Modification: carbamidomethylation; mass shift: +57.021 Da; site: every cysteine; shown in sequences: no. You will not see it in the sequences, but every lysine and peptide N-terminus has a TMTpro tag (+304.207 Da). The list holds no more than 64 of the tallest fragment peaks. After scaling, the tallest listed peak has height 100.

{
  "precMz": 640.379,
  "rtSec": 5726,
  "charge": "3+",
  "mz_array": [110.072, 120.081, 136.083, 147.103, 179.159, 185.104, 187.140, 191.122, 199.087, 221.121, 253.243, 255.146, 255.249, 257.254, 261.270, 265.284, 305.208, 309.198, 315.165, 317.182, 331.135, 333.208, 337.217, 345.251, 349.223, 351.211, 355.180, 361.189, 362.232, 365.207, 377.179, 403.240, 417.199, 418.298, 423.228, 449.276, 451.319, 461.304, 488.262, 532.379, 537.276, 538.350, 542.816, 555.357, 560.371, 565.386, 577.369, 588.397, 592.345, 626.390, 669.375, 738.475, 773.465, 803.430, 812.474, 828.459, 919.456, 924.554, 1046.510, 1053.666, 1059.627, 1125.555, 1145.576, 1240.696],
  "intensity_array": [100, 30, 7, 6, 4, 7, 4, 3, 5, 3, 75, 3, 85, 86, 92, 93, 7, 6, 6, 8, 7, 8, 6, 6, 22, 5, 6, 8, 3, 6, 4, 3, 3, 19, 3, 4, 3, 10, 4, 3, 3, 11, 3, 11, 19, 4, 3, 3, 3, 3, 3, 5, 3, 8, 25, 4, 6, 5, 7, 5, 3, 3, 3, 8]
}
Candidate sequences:
1) GVVHDLQQSISK - 99%
Elemental formula: C72[13C]14H145N19[15N]4O25 | Calculated mass: 1918.1133 Da | Share of listed intensity explained: 22% | Residues whose order the peaks leave open: L6-Q8, S9-I10
Labelled peaks: 110.072: immonium H | 812.474: b5 | 349.223: b4(2+) | 560.371: b3 | 538.350: y2 | 461.304: b2 | 738.475: y4 | 451.319: y1 | 362.232: b1 | 532.379: a3

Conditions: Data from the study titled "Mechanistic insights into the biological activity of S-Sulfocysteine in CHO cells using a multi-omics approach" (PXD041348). The sample was sourced from Cricetulus griseus. The sample: run type: fraction series; strain: CHO-K1 GS; material: cells; extract: tryptic peptides, high pH reversed-phase fraction; fraction: fraction 3. Proteins were digested with trypsin. Mass spectrometer used: timsTOF Pro.